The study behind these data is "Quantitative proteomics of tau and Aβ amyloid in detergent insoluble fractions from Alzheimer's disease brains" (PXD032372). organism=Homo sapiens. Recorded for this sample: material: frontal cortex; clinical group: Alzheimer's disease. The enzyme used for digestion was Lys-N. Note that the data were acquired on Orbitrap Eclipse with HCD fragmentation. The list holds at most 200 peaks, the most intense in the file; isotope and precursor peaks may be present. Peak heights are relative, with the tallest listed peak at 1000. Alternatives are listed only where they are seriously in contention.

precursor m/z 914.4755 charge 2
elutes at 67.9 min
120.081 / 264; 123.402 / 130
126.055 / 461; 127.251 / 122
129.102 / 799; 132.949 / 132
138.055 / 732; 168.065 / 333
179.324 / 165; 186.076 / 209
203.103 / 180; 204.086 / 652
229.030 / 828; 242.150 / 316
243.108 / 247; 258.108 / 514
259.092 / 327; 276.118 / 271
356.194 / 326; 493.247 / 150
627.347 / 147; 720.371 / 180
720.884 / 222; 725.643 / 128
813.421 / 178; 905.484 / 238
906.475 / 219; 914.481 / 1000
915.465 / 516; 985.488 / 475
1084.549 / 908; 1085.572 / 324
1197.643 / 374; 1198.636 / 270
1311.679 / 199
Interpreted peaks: 276.12 y2; 627.35 b6; 813.42 b8; 985.49 b10; 493.25 b10²⁺; 1084.55 b11; 1197.64 b12; 1311.68 b13; 720.37 b14²⁺; 258.11 y2-H2O; 259.09 y2-NH3; 1198.64 b12 13C
Top hit: KIQAGEGETAVLNQLQE
P(correct): 99%
Alternatives: n/a
Molecular formula: C77H130N22O29 | Calculated mass: 1826.9374 Da | Precursor mass error: -0.5 ppm | Intensity explained: 32% | Protein match: Early endosome antigen 1 (EEA1, Q15075) | Measured neutral mass: 1826.936 Da | Residues whose order the peaks leave open: K1-E6, G7-E8, T9-A10, Q16-E17